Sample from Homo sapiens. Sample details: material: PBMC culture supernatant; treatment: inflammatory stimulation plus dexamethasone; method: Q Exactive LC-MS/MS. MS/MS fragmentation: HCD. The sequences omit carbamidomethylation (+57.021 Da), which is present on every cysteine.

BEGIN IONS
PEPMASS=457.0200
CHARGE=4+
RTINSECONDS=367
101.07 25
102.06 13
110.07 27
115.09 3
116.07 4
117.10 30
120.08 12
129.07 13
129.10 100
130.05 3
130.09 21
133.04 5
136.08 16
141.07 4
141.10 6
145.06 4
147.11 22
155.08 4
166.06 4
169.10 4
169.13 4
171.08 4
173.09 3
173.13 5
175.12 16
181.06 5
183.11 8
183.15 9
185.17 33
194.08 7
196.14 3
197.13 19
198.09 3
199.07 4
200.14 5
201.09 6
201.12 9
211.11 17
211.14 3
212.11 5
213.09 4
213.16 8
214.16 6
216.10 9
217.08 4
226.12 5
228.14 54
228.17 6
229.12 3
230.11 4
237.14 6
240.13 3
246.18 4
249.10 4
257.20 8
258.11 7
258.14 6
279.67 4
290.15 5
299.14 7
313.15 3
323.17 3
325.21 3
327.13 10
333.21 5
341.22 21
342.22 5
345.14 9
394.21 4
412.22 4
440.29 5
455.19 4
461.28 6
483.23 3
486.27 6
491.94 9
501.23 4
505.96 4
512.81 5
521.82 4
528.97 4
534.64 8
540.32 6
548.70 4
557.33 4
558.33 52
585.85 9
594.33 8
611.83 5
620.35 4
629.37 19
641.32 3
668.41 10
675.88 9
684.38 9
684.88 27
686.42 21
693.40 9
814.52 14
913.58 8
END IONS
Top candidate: VQLVQSGAEVKKPGASVK
ID confidence: near certain, 99%
Mods: none; Intensity explained: 56%; Residues whose order the peaks leave open: V1-Q2, G14-A15
Peak annotations: y1-H2O (129.10) | b2 (228.14) | y6 (558.33) | y14-NH3^2 (684.88) | imm(Q) (101.07) | y1 (147.11) | y7 (686.42) | y1-NH3 (130.09) | b3 (341.22) | y13^2 (629.37) | b2-NH3 (211.11) | y8 (814.52) | imm(E) (102.06) | y7-H2O (668.41) | y14-H2O^2 (684.38) | int SGA (216.10) | y12^2 (585.85) | int SGAE (345.14) | y14^2 (693.40) | y9 (913.58) | int GAE (258.11) | y6-H2O (540.32) | y5 (461.28) | int ASV (258.14) | y2-H2O (228.17) | int PGA (226.12) | b4 (440.29) | y10-H2O^2 (512.81) | y3 (333.21) | a2 (200.14) | y6^2 (279.67) | y11^2 (557.33) | int PGASV (412.22) | y2 (246.18) | y13-H2O^2 (620.35) | y10^2 (521.82) | int ASV-H2O (240.13) | int SGA-H2O (198.09) | int PGAS (313.15)